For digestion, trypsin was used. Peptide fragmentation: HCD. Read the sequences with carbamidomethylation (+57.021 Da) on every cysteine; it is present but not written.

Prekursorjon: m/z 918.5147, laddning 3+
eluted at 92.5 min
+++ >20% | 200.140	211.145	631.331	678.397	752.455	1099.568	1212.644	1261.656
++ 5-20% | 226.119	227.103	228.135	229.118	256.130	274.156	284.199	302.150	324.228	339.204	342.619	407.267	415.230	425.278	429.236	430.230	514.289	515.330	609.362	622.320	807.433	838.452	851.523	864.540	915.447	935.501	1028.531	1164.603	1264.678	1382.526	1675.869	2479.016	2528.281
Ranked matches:
1. NIPIITLVDVPGFLPGTAQEYGGIIR (fairly confident, 90%)
Bonds covered: 9 of 25 | Specificity: one end was not made by the enzyme | Residues whose order the peaks leave open: N1-I2, P3-V8, D9-V10, P11-L14, G16-A18, G22-R26
Labelled peaks: 200.140 is a2, 211.145 is internal IP, 228.135 is b2, 256.130 is internal PGT, 284.199 is internal GII, 302.150 is internal PGF, 324.228 is internal IPI, 425.278 is internal PIIT, 429.236 is internal TLVD, 515.330 is y5, 622.320 is y12-H2O²⁺, 631.331 is y12²⁺, 678.397 is y6, 807.433 is y7, 838.452 is y16²⁺, 864.540 is b8, 935.501 is y8, 1164.603 is y11, 1261.656 is y12, 1675.869 is y16